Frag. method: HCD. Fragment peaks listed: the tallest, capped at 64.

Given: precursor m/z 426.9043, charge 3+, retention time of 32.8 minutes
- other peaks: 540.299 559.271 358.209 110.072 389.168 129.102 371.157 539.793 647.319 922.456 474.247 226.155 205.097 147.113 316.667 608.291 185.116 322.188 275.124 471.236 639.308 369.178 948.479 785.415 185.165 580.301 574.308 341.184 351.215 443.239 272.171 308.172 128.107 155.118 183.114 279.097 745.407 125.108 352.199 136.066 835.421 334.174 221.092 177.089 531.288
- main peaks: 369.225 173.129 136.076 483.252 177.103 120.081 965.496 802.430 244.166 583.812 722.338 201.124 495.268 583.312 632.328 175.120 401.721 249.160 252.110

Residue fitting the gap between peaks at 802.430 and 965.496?
The gap is 163.066, which matches tyrosine (Y), residue mass 163.063.

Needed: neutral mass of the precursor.
1277.691 Da. Working: subtract the proton mass 1.00728 from the m/z, then multiply by 3.

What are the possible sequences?
LSIYGLHHNPK
Posterior probability: 99%

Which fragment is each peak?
[(110.072, "imm. H"), (129.102, "y1-H2O"), (136.076, "imm. Y"), (147.113, "y1"), (173.129, "a2"), (183.114, "b2-H2O"), (201.124, "b2"), (221.092, "int YG"), (226.155, "y2-H2O"), (244.166, "y2"), (252.110, "int HN"), (275.124, "int HH"), (308.172, "int GLH"), (316.667, "y5^2"), (334.174, "int IYG"), (341.184, "y3-NH3"), (358.209, "y3"), (389.168, "int HHN"), (401.721, "y7^2"), (471.236, "int YGLH"), (483.252, "y8^2"), (495.268, "y4"), (539.793, "y9^2"), (574.308, "y10-H2O^2"), (583.312, "y10^2"), (583.812, "y10^2 13C"), (632.328, "y5"), (745.407, "y6"), (802.430, "y7"), (965.496, "y8")]

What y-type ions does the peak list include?
y1, y2, y3, y4, y5, y6, y7, y8, y9 and y10.